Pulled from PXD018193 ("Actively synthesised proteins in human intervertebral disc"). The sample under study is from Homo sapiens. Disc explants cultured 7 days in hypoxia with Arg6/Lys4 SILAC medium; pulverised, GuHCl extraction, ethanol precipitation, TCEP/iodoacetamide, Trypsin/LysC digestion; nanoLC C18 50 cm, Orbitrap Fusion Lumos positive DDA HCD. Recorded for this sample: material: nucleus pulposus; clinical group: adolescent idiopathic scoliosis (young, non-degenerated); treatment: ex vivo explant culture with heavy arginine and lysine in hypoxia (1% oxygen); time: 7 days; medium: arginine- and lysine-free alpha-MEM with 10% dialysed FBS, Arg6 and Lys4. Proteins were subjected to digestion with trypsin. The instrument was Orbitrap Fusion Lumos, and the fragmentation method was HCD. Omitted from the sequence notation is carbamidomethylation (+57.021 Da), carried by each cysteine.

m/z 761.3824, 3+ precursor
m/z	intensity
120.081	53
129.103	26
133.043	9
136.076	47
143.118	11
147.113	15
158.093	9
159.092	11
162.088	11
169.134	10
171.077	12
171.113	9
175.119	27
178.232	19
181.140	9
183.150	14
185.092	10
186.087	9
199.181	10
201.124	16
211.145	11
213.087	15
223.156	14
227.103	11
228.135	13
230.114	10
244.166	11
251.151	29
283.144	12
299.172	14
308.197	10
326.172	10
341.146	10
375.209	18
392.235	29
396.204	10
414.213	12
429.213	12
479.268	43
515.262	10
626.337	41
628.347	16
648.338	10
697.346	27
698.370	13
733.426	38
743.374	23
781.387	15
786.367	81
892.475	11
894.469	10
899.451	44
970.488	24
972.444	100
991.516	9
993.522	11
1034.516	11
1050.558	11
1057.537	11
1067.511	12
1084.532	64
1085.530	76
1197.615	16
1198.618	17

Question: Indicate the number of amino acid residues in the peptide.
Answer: The peptide has 20 residues.

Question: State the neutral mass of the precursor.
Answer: First m/z − 1.00728, then × 3: 2281.125 Da.

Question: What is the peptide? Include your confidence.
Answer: HLYTLDGGDIINALCFSPNR(+6), 0.99

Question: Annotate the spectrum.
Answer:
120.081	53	immonium F
129.103	26	?
133.043	9	immonium C(cam)
136.076	47	immonium Y
143.118	11	?
147.113	15	?
158.093	9	int NA-CO
159.092	11	?
162.088	11	?
169.134	10	?
171.077	12	?
171.113	9	?
175.119	27	?
178.232	19	?
181.140	9	y1
183.150	14	?
185.092	10	int SP
186.087	9	int NA
199.181	10	?
201.124	16	?
211.145	11	?
213.087	15	?
223.156	14	a2
227.103	11	?
228.135	13	int IN
230.114	10	?
244.166	11	?
251.151	29	b2
283.144	12	?
299.172	14	int INA
308.197	10	?
326.172	10	?
341.146	10	?
375.209	18	y3-NH3
392.235	29	y3
396.204	10	b3-H2O
414.213	12	b3
429.213	12	b8^2
479.268	43	y4
515.262	10	b4
626.337	41	y5
628.347	16	b5
648.338	10	?
697.346	27	?
698.370	13	?
733.426	38	?
743.374	23	b6
781.387	15	?
786.367	81	y6
892.475	11	?
894.469	10	?
899.451	44	y7
970.488	24	y8
972.444	100	b9
991.516	9	?
993.522	11	?
1034.516	11	?
1050.558	11	?
1057.537	11	a10
1067.511	12	b10-H2O
1084.532	64	y9
1085.530	76	b10
1197.615	16	y10
1198.618	17	b11

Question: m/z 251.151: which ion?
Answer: For m/z 251.151, the assignment is b2: the first 2 residues (HL), charge 1+.

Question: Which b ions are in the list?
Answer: b2, b3, b4, b5, b6, b8, b9, b10 and b11.

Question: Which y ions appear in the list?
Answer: y1, y3, y4, y5, y6, y7, y8, y9 and y10.